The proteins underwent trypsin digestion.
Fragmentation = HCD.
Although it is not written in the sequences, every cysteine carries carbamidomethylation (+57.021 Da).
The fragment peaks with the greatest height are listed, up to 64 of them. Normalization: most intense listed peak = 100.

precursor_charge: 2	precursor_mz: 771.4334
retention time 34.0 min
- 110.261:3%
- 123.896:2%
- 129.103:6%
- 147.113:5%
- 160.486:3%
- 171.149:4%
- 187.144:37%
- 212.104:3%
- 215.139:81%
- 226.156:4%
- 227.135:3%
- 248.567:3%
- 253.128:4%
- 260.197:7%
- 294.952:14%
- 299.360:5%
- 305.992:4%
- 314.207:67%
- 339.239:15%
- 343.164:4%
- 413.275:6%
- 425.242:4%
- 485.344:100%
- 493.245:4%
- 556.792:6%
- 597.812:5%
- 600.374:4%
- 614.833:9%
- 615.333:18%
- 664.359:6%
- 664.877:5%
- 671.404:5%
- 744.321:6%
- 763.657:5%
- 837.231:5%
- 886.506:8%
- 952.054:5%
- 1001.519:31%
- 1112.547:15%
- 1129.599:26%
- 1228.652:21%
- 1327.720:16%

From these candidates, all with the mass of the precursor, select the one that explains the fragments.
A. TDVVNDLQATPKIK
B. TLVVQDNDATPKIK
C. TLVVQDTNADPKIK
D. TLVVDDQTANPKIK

C fits best.

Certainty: secure
Peak assignments: y1-H2O 129.103; y1 147.113; a2 187.144; b2 215.139; PK internal 226.156; y2 260.197; b3 314.207; PKI internal 339.239; b4 413.275; y4 485.344; y10-NH3(2+) 556.792; y5 600.374; y11(2+) 614.833; y12(2+) 664.359; y6 671.404; y8 886.506; y9 1001.519; y10-NH3 1112.547; y10 1129.599; y11 1228.652; y12 1327.720